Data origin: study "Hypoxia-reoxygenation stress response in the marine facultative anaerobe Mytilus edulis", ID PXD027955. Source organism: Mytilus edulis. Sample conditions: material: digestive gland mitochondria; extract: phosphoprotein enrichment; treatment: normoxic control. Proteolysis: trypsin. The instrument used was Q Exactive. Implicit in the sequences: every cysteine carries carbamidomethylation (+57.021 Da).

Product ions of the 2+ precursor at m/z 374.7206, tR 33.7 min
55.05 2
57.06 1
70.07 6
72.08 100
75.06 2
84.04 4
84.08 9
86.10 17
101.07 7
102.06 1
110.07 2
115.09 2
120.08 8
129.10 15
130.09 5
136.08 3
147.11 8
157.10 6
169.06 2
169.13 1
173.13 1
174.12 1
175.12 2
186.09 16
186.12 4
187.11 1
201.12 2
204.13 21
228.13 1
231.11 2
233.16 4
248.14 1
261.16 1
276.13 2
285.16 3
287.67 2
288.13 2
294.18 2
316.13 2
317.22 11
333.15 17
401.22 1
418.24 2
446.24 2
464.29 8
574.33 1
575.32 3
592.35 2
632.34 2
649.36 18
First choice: VGQFIGK, 0.99
PTMs: none | Formula: C35H57N9O9 | Error: -1.7 ppm | Bonds covered: 6 of 6 | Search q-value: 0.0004 | Measured neutral mass: 747.427 Da | Order taken from the database: none
Fragment annotation:
147.11,y1 +K
204.13,y2 +G
317.22,y3 +I
464.29,y4 +F
592.35,y5 +Q
649.36,y6 +G
157.10,b2 +VG
285.16,b3 +Q
130.09,y1-NH3
186.12,y2-H2O
187.11,y2-NH3
575.32,y5-NH3
632.34,y6-NH3
129.10,a2
186.09,internal GQ
233.16,internal FI-CO
248.14,internal QF-CO
261.16,internal FI
276.13,internal QF
333.15,internal GQF
446.24,internal GQFI
72.08,Imm-V
84.04,Imm-Q-NH3
84.08,Imm-K-NH3
86.10,Imm-L/I
101.07,Imm-Q
120.08,Imm-F